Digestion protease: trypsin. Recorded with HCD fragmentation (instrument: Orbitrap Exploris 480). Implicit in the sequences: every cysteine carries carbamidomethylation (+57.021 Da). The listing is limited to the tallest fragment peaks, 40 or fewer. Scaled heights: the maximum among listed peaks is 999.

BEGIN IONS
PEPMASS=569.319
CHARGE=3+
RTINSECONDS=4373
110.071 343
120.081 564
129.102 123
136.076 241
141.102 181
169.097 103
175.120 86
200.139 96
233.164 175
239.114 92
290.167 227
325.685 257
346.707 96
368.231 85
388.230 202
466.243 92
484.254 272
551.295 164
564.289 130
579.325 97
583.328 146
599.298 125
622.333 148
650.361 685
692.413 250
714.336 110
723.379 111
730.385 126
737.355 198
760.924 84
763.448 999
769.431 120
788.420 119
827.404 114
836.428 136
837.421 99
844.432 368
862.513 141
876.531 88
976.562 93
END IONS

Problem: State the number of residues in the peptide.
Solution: A total of 15 residues.

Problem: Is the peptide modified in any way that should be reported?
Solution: No.

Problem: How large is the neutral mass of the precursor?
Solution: 1704.935 Da, the result of (m/z minus 1.00728) times 3.

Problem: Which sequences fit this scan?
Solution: APIRPDIVNFVHTNL (confidence 99%)

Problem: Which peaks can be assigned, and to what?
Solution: imm(H) 110.071; imm(F) 120.081; a(2) 141.102; b(2) 169.097; int HT 239.114; b(6)^2 325.685; y(4)-H2O 466.243; y(4) 484.254; int PIRPD 579.325; y(5) 583.328; b(6) 650.361; int PIRPDI 692.413; y(6) 730.385; y(13)-NH3^2 760.924; b(7) 763.448; y(13)^2 769.431; y(7)-NH3 827.404; y(7) 844.432; b(8) 862.513; b(9) 976.562

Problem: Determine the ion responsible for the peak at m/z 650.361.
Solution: The annotation at m/z 650.361 is b(6), which stands for the first 6 residues (APIRPD), charge 1+.